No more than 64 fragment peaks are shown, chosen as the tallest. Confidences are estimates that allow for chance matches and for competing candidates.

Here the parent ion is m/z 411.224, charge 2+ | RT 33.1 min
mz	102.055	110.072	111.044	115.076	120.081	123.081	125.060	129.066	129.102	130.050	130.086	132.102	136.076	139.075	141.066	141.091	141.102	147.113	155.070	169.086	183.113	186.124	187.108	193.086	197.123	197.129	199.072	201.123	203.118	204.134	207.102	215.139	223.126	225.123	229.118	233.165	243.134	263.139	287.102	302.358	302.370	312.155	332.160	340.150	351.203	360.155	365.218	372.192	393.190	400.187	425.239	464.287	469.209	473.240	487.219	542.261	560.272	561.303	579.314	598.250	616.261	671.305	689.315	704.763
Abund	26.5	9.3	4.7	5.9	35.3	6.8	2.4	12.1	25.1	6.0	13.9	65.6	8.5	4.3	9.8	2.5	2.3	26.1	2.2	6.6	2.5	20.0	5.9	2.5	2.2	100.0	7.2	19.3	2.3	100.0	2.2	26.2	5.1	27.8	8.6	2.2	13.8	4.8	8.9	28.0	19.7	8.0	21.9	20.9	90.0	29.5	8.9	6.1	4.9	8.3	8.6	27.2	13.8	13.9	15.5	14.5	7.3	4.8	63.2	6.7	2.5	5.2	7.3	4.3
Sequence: ELDLFGK (99%)
Modified residues: none
Elemental formula: C38H60N8O12
Monoisotopic mass: 820.4331 Da
Explained intensity: 51%
Bonds covered: 5 of 6
Measured neutral mass: 820.433 Da
Labelled peaks: 147.113 is y1 | 204.134 is y2 | 351.203 is y3 | 464.287 is y4 | 579.314 is y5 | 243.134 is b2 | 129.102 is y1-H2O | 130.086 is y1-NH3 | 186.124 is y2-H2O | 187.108 is y2-NH3 | 561.303 is y5-H2O | 225.123 is b2-H2O | 340.150 is b3-H2O | 102.055 is a1 | 215.139 is a2 | 201.123 is internal LD-CO | 229.118 is internal LD | 120.081 is F immonium

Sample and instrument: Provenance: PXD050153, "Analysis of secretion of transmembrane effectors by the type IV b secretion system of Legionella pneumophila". The sample was obtained from Legionella pneumophila. Enzyme used for proteolysis: trypsin. How were the spectra acquired? On Q Exactive, using HCD.